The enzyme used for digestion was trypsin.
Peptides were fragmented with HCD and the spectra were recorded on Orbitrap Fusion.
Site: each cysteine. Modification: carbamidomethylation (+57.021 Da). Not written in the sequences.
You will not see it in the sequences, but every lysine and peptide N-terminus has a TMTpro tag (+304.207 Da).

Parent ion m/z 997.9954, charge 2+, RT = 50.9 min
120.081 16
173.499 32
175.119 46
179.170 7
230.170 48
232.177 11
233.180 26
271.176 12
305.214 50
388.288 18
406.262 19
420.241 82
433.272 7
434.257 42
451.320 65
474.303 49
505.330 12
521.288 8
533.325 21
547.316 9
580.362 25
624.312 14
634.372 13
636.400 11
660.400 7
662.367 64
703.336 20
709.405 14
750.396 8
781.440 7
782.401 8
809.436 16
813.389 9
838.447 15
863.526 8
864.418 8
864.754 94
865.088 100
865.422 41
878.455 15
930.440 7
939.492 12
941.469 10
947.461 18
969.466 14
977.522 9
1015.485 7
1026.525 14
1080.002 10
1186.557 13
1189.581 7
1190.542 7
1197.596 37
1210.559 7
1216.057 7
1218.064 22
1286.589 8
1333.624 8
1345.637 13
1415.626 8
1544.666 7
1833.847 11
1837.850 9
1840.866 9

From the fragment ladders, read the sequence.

A precursor at m/z 997.9954 with charge 2+ means a neutral mass of 1993.976 Da.

Reading the y ions from the C-terminus, with water plus a proton (19.018) as the start:
y1 451.320: +432.302 = K(+304.21)
y2 580.362: +129.042 = E
y3 709.405: +129.043 = E
y4 838.447: +129.042 = E
y5 939.492: +101.045 = T
y6 1026.525: +87.033 = S
y7 1186.557: +160.032 = C(+57.02)
y8 1333.624: +147.067 = F
Difference between MH+ and the last y ion: 661.36 = an unresolved gap

b series, N-terminal residue first, counted from a proton (1.007):
b1 420.241: +419.234 = D with the terminal +304.21
b2 533.325: +113.084 = L/I
b3 662.367: +129.042 = E
b4 809.436: +147.069 = F
b5 969.466: +160.030 = C(+57.02)
b? 1286.589: +317.123 = a gap that may be M + W (this step gives no order)
b? 1415.626: +129.037 = E
b? 1544.666: +129.040 = E
Gap from the last b ion to MH+ - H2O: 432.31 = K(+304.21)

The matching sequence is DLEFCSTEEEK, which has a calculated mass of 1993.980 Da. Note that the steps do not separate L from I.

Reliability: confident
Peak assignments: {"y1": 451.320, "y2": 580.362, "y3": 709.405, "y4": 838.447, "y5": 939.492, "y6": 1026.525, "y7": 1186.557, "y8": 1333.624, "b1": 420.241, "b2": 533.325, "b3": 662.367, "b4": 809.436, "b5": 969.466, "b8": 1286.589, "b9": 1415.626, "b10": 1544.666, "a2": 505.330, "a3": 634.372, "a4": 781.440, "a5": 941.469, "F immonium": 120.081, "tag ion": 305.214}